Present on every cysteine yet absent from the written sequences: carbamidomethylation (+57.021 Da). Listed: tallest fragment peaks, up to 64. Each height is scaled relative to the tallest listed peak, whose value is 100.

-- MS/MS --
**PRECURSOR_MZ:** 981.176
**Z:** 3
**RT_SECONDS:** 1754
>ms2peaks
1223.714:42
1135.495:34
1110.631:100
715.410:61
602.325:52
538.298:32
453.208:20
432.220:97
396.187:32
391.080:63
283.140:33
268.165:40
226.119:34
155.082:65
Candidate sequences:
1. GPSGEAGTAGPP(+15.99)GTP(+15.99)GPQGLLGAPGILGLP(+15.99)GSR	30%
Observed mass: 2940.506 Da
Assigned peaks: 432.220: y4, 602.325: y6, 715.410: y7, 1110.631: y12, 1223.714: y13, 155.082: b2, 1135.495: b14-H2O, 226.119: internal-PQ, 268.165: internal-PGI, 283.140: internal-GPQ, 396.187: internal-P(+15.99)GPQ, 453.208: internal-P(+15.99)GPQG

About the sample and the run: Organism of origin: Homo sapiens. Sample details: material: anterior tibialis tendon; extract: fascicle (laser capture). The protease used was trypsin. Instrument | Q Exactive.